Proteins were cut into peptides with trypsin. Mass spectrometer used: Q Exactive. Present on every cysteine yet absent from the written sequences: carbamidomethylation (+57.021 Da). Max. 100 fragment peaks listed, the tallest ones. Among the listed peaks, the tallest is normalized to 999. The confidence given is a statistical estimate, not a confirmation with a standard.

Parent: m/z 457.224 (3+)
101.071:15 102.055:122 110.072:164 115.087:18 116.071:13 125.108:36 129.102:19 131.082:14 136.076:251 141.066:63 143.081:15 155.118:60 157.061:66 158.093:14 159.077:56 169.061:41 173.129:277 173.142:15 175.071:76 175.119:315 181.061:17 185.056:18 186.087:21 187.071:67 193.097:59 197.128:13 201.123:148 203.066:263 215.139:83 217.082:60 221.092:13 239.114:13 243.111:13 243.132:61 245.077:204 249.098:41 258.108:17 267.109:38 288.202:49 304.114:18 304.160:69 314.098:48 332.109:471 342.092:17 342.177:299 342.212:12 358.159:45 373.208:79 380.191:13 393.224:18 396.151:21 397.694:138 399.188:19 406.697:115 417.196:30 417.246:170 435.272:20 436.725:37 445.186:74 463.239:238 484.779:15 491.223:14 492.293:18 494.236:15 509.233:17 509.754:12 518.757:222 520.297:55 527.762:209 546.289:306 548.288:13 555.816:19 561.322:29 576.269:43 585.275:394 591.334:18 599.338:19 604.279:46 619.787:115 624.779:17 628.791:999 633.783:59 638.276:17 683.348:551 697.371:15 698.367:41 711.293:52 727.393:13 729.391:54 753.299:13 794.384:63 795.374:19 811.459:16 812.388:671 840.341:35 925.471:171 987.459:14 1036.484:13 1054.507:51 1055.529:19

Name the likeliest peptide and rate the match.
ISDEIVDEFFR
Estimated confidence: probable

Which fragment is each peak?
102.055 [imm(E)]; 158.093 [y1-NH3+]; 173.129 [a2+]; 175.071 [int. SD-CO]; 175.119 [y1+]; 185.056 [int. SD-H2O]; 201.123 [b2+]; 203.066 [int. SD]; 215.139 [int. EI-CO]; 217.082 [int. DE-CO]; 243.132 [int. EI]; 245.077 [int. DE]; 314.098 [int. SDE-H2O]; 332.109 [int. SDE]; 358.159 [int. DEI]; 397.694 [y6-H2O++]; 406.697 [y6++]; 417.196 [a4+]; 445.186 [b4+]; 463.239 [y7++]; 518.757 [y8-H2O++]; 527.762 [y8++]; 576.269 [y9-H2O++]; 585.275 [y9++]; 619.787 [y10-H2O++]; 628.791 [y10++]; 794.384 [y6-H2O+]; 795.374 [y6-NH3+]; 812.388 [y6+]; 925.471 [y7+]; 1036.484 [y8-H2O+]; 1054.507 [y8+]